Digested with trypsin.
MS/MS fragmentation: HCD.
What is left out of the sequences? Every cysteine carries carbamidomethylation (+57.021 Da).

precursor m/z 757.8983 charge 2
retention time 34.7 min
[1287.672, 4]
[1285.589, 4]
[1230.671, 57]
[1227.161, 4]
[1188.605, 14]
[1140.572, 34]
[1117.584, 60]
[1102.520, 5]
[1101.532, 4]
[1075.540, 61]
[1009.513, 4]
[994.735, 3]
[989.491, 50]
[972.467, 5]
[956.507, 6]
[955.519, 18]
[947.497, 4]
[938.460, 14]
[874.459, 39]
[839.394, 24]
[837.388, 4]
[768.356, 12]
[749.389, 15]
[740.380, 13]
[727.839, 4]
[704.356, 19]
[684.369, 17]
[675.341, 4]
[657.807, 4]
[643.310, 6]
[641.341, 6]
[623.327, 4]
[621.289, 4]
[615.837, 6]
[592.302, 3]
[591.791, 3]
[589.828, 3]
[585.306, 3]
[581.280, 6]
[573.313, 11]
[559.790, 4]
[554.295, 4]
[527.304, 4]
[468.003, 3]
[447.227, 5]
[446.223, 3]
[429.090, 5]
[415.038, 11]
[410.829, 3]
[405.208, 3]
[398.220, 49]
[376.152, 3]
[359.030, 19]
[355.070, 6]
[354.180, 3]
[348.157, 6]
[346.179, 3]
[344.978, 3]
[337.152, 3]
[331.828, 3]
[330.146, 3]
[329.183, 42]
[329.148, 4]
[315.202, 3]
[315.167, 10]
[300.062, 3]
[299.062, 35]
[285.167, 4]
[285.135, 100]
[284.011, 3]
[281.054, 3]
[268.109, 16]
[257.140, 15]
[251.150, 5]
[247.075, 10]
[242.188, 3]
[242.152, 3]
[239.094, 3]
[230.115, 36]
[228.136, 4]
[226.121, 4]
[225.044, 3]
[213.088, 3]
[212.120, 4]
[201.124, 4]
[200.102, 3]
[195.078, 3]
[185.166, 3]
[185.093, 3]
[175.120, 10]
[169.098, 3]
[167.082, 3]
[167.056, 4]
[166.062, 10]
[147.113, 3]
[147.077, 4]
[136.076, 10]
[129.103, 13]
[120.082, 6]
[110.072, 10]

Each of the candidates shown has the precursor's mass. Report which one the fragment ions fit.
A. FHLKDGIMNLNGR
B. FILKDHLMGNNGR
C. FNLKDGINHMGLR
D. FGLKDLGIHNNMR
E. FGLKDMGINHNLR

Choice A (FHLKDGIMNLNGR).

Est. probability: 0.99
Marked peaks: 285.135 -> b2, 1117.584 -> y10, 1230.671 -> y11, 989.491 -> y9, 398.220 -> b3, 874.459 -> y8, 704.356 -> y6, 684.369 -> y12++, 257.140 -> a2, 749.389 -> parent-NH3++, 573.313 -> y5, 110.072 -> imm. H, 175.120 -> y1, 120.082 -> imm. F, 615.837 -> y11++, 641.341 -> b5, 251.150 -> HL internal, 972.467 -> y9-NH3, 623.327 -> b5-H2O, 228.136 -> NL internal, 585.306 -> b10++, 346.179 -> y3, 242.188 -> LK internal